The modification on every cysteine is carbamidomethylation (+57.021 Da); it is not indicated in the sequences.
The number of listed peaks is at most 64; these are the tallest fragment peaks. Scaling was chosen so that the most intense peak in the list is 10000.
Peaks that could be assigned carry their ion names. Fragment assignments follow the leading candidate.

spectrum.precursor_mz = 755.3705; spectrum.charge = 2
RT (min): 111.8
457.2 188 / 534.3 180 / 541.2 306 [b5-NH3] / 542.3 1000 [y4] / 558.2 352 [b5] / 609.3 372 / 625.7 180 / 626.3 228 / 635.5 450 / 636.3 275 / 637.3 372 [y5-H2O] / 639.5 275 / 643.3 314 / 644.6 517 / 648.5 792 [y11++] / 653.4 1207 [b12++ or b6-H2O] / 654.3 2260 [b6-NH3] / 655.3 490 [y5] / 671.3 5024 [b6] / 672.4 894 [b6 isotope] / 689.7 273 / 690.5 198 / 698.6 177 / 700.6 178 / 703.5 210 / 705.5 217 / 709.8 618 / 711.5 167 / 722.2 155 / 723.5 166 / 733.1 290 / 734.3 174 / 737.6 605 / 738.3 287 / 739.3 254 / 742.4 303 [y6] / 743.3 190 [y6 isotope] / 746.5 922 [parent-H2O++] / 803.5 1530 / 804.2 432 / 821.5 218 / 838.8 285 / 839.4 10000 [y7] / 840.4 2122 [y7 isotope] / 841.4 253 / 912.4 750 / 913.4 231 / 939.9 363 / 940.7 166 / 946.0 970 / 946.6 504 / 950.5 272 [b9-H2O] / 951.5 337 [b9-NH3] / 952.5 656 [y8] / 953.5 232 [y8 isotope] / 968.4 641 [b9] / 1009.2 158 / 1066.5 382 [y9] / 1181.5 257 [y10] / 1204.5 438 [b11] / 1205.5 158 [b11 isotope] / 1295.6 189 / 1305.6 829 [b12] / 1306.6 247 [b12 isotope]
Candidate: DVNDNIPSIHVTW
Assignment confidence: 99%
Modified residues: none
Elemental formula: C67H100N18O22
Calculated mass: 1508.7260 Da
Explained intensity: 70%
Cleavages seen: 10 of 12
Taxon: Homo sapiens
Observed mass: 1508.726 Da
Order taken from the database: D1-V2, H10-V11

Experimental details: Derived from Homo sapiens. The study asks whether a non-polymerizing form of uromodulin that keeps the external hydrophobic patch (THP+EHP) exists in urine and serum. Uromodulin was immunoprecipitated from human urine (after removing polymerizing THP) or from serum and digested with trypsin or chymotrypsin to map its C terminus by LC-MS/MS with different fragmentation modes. Recorded for this sample: method: Orbitrap Fusion Lumos, chymotrypsin digest, CID. Enzyme: chymotrypsin. MS/MS fragmentation: CID. MS2 resolution: low (0.5 m/z tolerance).